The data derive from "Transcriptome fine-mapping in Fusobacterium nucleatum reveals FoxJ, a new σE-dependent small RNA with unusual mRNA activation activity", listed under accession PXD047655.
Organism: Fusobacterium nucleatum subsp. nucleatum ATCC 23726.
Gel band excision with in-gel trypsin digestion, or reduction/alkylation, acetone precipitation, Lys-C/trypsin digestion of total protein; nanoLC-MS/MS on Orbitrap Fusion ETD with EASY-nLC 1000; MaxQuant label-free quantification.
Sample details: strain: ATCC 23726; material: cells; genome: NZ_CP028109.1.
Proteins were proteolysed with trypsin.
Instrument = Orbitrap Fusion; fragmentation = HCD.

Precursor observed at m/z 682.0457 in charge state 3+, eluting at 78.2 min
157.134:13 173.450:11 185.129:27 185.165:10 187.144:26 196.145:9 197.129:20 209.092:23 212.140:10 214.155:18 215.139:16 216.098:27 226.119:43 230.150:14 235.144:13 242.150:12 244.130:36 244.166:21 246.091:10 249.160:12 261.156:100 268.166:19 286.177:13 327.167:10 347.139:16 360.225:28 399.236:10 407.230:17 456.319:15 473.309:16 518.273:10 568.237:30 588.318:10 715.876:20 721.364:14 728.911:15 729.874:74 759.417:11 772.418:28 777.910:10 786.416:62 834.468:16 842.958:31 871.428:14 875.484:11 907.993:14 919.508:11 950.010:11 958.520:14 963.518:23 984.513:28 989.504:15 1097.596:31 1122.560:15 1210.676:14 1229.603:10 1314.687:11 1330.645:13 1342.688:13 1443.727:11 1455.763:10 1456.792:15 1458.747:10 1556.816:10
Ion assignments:
261.16	y2
360.23	y3
473.31	y4
728.91	y14(2+)
907.99	y17(2+)
958.52	y18(2+)
230.15	b2
588.32	b5
1458.75	b14
729.87	b14(2+)
786.42	b15(2+)
842.96	b16(2+)
244.13	y2-NH3
950.01	y18-NH3(2+)
212.14	b2-H2O
327.17	b3-NH3
871.43	b8-H2O
721.36	b14-NH3(2+)
777.91	b15-NH3(2+)
157.13	int. AI-CO
185.13	int. AI
187.14	int. IT-CO
197.13	int. IT-H2O
215.14	int. IT
216.10	int. TN
242.15	int. GAI
246.09	int. NM
347.14	int. TNM
Candidate sequences:
1. KTNMITEAVRGEGAILVNK: high
PTMs: none | Calculated monoisotopic mass: 2043.1147 Da | Precursor mass error: +0.3 ppm | Explained intensity: 53% | Backbone bonds with an ion: 7 of 18 | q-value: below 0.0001 | From protein: Urocanate reductase (HMPREF0397_1462, D5RE27) | Species: Fusobacterium nucleatum | Precursor neutral mass: 2043.115 Da